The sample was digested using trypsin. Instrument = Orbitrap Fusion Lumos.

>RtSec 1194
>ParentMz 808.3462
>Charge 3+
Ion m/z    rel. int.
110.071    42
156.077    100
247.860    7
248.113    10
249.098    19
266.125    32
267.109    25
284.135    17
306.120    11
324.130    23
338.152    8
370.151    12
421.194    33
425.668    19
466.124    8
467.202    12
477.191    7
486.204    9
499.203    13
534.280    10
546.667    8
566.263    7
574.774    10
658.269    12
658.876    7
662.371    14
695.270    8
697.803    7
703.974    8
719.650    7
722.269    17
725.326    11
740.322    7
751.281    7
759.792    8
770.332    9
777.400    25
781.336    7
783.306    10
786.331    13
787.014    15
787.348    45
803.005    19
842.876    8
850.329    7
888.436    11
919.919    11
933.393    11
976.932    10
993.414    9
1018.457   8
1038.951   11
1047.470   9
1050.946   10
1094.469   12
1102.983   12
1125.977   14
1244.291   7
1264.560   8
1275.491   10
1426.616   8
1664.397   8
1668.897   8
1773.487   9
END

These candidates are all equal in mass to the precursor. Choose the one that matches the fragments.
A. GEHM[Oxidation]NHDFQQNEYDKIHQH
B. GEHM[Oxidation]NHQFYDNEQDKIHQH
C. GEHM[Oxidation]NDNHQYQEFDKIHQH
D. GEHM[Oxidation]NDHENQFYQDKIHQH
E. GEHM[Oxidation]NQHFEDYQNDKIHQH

Option B.

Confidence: very high, 99%
Labelled peaks: {"y1": 156.077, "y2": 284.135, "y3": 421.194, "y4": 534.280, "y5": 662.371, "y6": 777.400, "y9(2+)": 574.774, "y11": 1426.616, "y12(2+)": 787.348, "y14(2+)": 919.919, "y15(2+)": 976.932, "b3": 324.130, "b6": 722.269, "b7": 850.329, "b7(2+)": 425.668, "b8(2+)": 499.203, "b10": 1275.491, "b11(2+)": 695.270, "b12(2+)": 759.792, "y2-H2O": 266.125, "y2-NH3": 267.109, "y7-NH3": 888.436, "y9-NH3(2+)": 566.263, "y13-NH3(2+)": 842.876, "b3-H2O": 306.120, "b6-CH4SO": 658.269, "b7-CH4SO": 786.331, "b8-CH4SO": 933.393, "b12-NH3(2+)": 751.281, "b16-NH3(2+)": 993.414, "b18-NH3(2+)": 1125.977, "parent-CH4SO(3+)": 787.014, "imm(H)": 110.071}